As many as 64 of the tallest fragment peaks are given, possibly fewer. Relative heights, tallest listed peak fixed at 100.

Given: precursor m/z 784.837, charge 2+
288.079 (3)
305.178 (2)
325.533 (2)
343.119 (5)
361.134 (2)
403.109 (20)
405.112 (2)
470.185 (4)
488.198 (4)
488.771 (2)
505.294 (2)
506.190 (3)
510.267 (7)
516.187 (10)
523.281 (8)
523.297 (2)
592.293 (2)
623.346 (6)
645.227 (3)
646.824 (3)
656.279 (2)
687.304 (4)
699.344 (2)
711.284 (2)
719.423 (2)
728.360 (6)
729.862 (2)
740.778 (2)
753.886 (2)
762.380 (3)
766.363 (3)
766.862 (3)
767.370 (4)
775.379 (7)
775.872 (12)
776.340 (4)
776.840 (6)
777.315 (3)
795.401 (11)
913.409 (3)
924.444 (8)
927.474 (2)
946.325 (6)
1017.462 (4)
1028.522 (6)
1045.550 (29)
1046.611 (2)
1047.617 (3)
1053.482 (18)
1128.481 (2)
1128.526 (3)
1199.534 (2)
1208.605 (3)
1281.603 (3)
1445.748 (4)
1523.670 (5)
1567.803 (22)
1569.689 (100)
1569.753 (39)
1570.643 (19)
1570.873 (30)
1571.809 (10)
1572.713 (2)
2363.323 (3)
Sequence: [+57.0215]-DDDIEEGDLPEHK (confidence 0.50) or DD[+57.0215]DIEEGDLPEHK (confidence 0.15) or D[+57.0215]DDIEEGDLPEHK (confidence 0.10)
Too few site-determining ions to place the modification firmly.
Fragment assignments under the best match: 288.079: b2, 403.109: b3, 488.198: a4, 510.267: y4, 516.187: b4, 623.346: y5, 645.227: b5, 776.340: precursor-17(2+), 776.840: precursor-17(2+) M+1, 795.401: y7, 924.444: y8, 946.325: b8, 1053.482: y9, 1281.603: y11

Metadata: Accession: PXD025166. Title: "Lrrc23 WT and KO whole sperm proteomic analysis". The sample is from Mus musculus. Enzyme: trypsin. Run on timsTOF Pro.